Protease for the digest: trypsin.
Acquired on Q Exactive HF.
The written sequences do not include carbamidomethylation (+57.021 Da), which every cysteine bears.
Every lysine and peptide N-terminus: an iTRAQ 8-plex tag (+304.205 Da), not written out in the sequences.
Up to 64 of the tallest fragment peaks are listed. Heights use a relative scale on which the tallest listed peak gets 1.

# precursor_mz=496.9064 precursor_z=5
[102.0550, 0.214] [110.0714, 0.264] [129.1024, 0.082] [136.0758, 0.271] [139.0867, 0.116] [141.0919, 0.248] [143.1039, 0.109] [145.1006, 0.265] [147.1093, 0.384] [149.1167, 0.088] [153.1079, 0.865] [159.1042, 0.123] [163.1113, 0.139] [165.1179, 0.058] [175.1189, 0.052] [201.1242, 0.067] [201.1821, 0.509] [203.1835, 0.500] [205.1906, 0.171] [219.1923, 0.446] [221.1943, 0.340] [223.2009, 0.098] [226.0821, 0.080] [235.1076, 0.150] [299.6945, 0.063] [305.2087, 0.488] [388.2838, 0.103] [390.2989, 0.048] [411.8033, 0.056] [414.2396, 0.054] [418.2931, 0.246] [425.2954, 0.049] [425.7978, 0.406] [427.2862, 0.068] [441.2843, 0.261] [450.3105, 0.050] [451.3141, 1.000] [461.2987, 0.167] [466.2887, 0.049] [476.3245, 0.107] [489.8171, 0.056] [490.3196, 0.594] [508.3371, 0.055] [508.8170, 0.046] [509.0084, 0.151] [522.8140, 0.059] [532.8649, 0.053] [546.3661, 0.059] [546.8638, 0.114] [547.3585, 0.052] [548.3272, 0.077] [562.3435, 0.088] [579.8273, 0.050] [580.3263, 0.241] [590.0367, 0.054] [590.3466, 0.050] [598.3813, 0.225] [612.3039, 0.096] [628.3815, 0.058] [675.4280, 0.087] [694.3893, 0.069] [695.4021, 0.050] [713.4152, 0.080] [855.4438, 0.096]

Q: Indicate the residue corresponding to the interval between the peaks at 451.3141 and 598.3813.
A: The gap equals 147.0672 and corresponds to phenylalanine (F), which has a residue mass of 147.0684.

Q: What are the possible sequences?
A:
1) IKEIKENDFK	firm

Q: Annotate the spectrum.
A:
y_1 451.3141
b_3++ 490.3196
intact tag 305.2087
b_2++ 425.7978
b_1 418.2931
y_2 598.3813
imm. E 102.0550
b_5+++ 509.0084
b_4++ 546.8638
internal KEI 675.4280
y_2++ 299.6945
b_8+++ 628.3815
b_7+++ 590.0367
y_3-H2O 695.4021
a_1 390.2989

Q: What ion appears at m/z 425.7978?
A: The ion observed at m/z 425.7978 is b_2++. It represents the first 2 residues (IK), charge 2+.